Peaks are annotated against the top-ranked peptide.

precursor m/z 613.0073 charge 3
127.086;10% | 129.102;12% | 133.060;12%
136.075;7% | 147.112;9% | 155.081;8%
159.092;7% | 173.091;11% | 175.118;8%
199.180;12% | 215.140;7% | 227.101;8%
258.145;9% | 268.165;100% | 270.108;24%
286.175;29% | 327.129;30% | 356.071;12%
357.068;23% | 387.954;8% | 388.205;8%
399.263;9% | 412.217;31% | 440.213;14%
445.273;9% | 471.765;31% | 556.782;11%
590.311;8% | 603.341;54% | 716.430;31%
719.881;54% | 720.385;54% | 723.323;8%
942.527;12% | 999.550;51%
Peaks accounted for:
147.112 → y1
445.273 → y4
603.341 → y6
716.430 → y7
942.527 → y9
471.765 → y9++
999.550 → y10
719.881 → y15++
173.091 → b2
286.175 → b3
399.263 → b4
129.102 → y1-H2O
258.145 → y2-NH3
155.081 → b2-H2O
268.165 → b3-H2O
215.140 → internal TL
227.101 → internal PE
270.108 → internal PGD
327.129 → internal PGDG
440.213 → internal PGDGI
720.385 → y15++ 13C
Possible identities:
- ATLIPGDGIGPEISAAVQK - 99%
Molecular formula: C81H137N21O27
Precursor mass error: +0.4 ppm
Protein: Isocitrate dehydrogenase [NAD] subunit, mitochondrial (NEZAVI_LOCUS12285, A0A9P0HKR1)
Position in protein: 26-44
Taxon: Nezara viridula
Neutral mass: 1836.000 Da

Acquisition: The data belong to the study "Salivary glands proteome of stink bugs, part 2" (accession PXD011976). Derived from Nezara viridula. Sample conditions: material: salivary glands; sex and stage: mature female; extract: soluble protein extract, trypsin digest. Protease for the digest: trypsin. Measurements were performed with Q Exactive Plus as the instrument.